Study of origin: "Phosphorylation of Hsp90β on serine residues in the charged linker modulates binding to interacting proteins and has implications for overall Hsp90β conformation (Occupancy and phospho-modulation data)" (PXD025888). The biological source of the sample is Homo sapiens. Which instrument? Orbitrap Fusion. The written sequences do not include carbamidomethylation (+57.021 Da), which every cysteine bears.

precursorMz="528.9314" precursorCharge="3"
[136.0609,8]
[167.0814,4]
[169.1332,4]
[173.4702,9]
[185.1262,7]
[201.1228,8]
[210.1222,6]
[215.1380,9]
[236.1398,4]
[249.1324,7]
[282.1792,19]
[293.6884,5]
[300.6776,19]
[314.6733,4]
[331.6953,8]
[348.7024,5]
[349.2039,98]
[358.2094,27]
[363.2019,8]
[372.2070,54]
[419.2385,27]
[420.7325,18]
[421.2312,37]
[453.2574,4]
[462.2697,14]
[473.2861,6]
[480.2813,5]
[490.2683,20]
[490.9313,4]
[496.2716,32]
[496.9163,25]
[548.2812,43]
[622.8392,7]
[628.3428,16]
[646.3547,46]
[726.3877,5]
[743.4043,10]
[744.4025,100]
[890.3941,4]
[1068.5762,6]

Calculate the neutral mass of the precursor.
Neutral mass: 1583.772 Da; formula: (m/z − 1.00728) × 3.

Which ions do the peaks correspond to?
  185.13 y1
  210.12 y3++
  215.14 a2
  282.18 y2
  372.21 b7-H3PO4++
  419.24 y3
  420.73 b8-H3PO4++
  421.23 y7++
  462.27 b4-H2O
  480.28 b4
  496.27 prec-H3PO4+++
  548.28 y4
  622.84 y11-H3PO4++
  646.35 b6-H3PO4
  726.39 y6-H2O
  743.40 b7-H3PO4
  744.40 y6
  1068.58 b10-H3PO4

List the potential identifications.
ELR[+10.0083]APS[+79.9663]PPVEHPR[+10.0083] (confidence 99%)